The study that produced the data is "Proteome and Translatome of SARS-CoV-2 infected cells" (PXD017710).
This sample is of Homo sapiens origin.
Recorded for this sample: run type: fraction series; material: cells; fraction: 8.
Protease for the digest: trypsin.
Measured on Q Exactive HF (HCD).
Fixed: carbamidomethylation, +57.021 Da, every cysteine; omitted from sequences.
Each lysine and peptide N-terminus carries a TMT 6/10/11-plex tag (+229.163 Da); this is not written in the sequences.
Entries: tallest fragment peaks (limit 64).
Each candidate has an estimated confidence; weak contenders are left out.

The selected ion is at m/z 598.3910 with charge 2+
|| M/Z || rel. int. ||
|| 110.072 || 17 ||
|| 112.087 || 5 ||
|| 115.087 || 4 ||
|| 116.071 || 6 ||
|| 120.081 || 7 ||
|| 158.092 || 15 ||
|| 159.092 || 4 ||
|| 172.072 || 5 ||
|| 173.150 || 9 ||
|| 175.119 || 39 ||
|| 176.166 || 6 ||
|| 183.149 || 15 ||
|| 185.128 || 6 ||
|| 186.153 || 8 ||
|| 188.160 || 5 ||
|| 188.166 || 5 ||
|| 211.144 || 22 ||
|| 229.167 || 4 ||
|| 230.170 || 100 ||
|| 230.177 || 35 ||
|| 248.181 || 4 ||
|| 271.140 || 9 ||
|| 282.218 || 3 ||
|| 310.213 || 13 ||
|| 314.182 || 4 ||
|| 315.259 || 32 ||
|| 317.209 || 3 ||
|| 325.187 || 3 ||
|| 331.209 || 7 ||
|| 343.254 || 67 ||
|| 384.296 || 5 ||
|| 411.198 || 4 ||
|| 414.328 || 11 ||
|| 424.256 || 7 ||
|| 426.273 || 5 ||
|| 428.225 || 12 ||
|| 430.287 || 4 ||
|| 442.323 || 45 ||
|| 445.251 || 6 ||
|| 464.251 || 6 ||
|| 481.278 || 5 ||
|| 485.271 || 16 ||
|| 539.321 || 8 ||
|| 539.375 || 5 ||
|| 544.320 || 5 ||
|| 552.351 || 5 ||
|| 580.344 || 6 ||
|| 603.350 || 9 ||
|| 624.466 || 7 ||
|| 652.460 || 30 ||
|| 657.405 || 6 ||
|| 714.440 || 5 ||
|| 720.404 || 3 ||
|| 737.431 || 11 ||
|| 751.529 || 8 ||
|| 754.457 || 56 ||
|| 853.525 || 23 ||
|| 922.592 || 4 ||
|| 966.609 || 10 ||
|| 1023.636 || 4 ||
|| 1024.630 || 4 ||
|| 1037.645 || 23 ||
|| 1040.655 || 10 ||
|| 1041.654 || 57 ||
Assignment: LVPLVNGVR (almost certain)
Chemical formula: C52[13C]4H99N14[15N]O13
Monoisotopic mass: 1194.7651 Da
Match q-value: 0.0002
Protein: Monofunctional C1-tetrahydrofolate synthase, mitochondrial (MTHFD1L, Q6UB35)
Protein positions: 522-530
Protein's organism: Homo sapiens
Fragment matches: y1 at 175.119; y3 at 331.209; y4 at 445.251; y5 at 544.320; y6 at 657.405; y7 at 754.457; y8 at 853.525; b1 at 343.254; b2 at 442.323; b3 at 539.375; b4 at 652.460; b5 at 751.529; b7 at 922.592; y1-NH3 at 158.092; y3-NH3 at 314.182; y4-NH3 at 428.225; y7-NH3 at 737.431; a1 at 315.259; a2 at 414.328; a4 at 624.466; int(NG) at 172.072; int(PL-CO) at 183.149; int(PL) at 211.144; int(VNG) at 271.140; int(VPL) at 310.213; int(PLVN) at 424.256; int(PLVNG) at 481.278; int(PLVNGV) at 580.344; imm R-NH3 at 112.087; whole tag at 230.170